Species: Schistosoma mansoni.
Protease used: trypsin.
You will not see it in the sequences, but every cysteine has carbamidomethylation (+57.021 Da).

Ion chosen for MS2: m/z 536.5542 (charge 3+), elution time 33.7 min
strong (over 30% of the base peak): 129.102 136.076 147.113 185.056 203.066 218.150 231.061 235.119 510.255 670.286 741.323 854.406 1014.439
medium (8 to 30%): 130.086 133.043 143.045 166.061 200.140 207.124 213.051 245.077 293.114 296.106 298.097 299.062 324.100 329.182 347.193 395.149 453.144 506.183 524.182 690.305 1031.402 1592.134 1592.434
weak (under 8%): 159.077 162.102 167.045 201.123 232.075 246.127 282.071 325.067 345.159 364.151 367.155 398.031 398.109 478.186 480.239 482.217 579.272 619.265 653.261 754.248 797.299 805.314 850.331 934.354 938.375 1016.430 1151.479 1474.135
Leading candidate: DDEPHCLACYEAK
How sure: 0.99
Matched intensity: 74%; Cleavages seen: 9 of 12; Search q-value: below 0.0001; Precursor neutral mass: 1606.641 Da; Residues whose order the peaks leave open: E3-H5
Fragment matches:
- 129.102: y1-H2O
- 130.086: y1-NH3
- 133.043: immonium C(cam)
- 136.076: immonium Y
- 147.113: y1
- 200.140: y2-H2O
- 201.123: y2-NH3
- 203.066: a2
- 207.124: internal PH-CO
- 213.051: b2-H2O
- 218.150: y2
- 231.061: b2
- 232.075: internal AC
- 235.119: internal PH
- 245.077: internal DE
- 293.114: internal YE
- 296.106: internal CY-CO
- 298.097: internal HC
- 324.100: internal CY
- 329.182: y3-H2O
- 345.159: internal CLA
- 347.193: y3
- 364.151: internal YEA
- 395.149: internal PHC
- 453.144: internal CYE
- 482.217: internal HCLA
- 510.255: y4
- 524.182: internal ACYE
- 579.272: internal PHCLA
- 653.261: y5-NH3
- 670.286: y5
- 741.323: y6
- 754.248: b6
- 854.406: y7
- 938.375: b8
- 1014.439: y8